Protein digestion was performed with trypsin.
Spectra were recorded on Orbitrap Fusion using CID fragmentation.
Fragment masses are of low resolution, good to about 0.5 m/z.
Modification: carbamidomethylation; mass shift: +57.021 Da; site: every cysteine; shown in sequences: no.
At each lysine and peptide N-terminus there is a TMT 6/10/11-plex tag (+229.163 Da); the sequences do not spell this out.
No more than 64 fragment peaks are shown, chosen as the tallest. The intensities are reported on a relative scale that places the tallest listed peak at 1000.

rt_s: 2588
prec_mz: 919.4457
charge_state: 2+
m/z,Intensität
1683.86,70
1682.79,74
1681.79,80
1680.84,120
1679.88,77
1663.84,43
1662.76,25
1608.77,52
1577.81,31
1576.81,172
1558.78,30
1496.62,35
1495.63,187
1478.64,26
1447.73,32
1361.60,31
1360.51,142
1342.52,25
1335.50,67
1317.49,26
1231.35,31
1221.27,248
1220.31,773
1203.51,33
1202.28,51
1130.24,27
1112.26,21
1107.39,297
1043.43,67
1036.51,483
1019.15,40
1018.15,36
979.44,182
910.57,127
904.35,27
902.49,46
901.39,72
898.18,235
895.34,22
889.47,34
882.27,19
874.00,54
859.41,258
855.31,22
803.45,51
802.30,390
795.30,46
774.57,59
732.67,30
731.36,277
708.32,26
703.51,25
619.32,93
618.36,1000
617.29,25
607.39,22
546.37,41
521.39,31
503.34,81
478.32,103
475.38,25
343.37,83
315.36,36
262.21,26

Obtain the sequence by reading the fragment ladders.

A neutral mass of 1836.877 Da follows from the precursor at m/z 919.4457 with charge 2+.

y fragments, read from the C-terminus, starting with one water and one proton (19.018):
y2 262.21: +243.19 = perhaps D + Q, or E + N, or G + W, or R + S (order unknown)
y4 478.32: +216.11 = perhaps D + T, or E + S (order unknown)
y5 607.39: +129.07 = E
y6 708.32: +100.93 = T
y7 795.30: +86.98 = S
y8 882.27: +86.97 = S
y9 979.44: +97.17 = P
y10 1036.51: +57.07 = G
y11 1107.39: +70.88 = A
y12 1220.31: +112.92 = L/I
y13 1335.50: +115.19 = D
y14 1495.63: +160.13 = C(+57.02)
Final y -> MH+: 342.25 = L/I with the terminal +229.16

b series, read from the N-terminus, beginning at a proton (1.007):
b1 343.37: +342.36 = L/I with the terminal +229.16
b2 503.34: +159.97 = C(+57.02)
b3 618.36: +115.02 = D
b4 731.36: +113.00 = L/I
b5 802.30: +70.94 = A
b6 859.41: +57.11 = G
b8 1043.43: +184.02 = perhaps A + L/I, or P + S (order unknown)
b? 1360.51: +317.08 = perhaps M + W (order unknown)
b? 1447.73: +87.22 = S
b? 1576.81: +129.08 = E
b? 1663.84: +87.03 = S
Delta mass, final b ion to full peptide (MH+ minus water): 156.03 = R

Peptide: LCDLAGPSSTESESR | calculated mass: 1836.873 Da. The steps do not tell L from I, so the letters chosen there are not shown by the ladders.

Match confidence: very high
What each peak is:
m/z 618.36: b3
m/z 1220.31: y12
m/z 1036.51: y10
m/z 802.30: b5
m/z 1107.39: y11
m/z 731.36: b4
m/z 859.41: b6
m/z 1221.27: y12 M+1
m/z 1495.63: y14
m/z 979.44: y9
m/z 1576.81: b13
m/z 1360.51: b11
m/z 910.57: prec-H2O++
m/z 478.32: y4
m/z 619.32: b3 M+1
m/z 343.37: b1
m/z 503.34: b2
m/z 1043.43: b8
m/z 1335.50: y13
m/z 774.57: a5
m/z 803.45: b5 M+1
m/z 795.30: y7
m/z 1663.84: b14
m/z 315.36: a1
m/z 1496.62: y14 M+1
m/z 1447.73: b12
m/z 1361.60: b11 M+1
m/z 1577.81: b13 M+1
m/z 1558.78: b13-H2O
m/z 708.32: y6
m/z 262.21: y2
m/z 1478.64: y14-NH3
m/z 1317.49: y13-H2O
m/z 1342.52: b11-H2O
m/z 703.51: a4
m/z 475.38: a2
m/z 607.39: y5
m/z 882.27: y8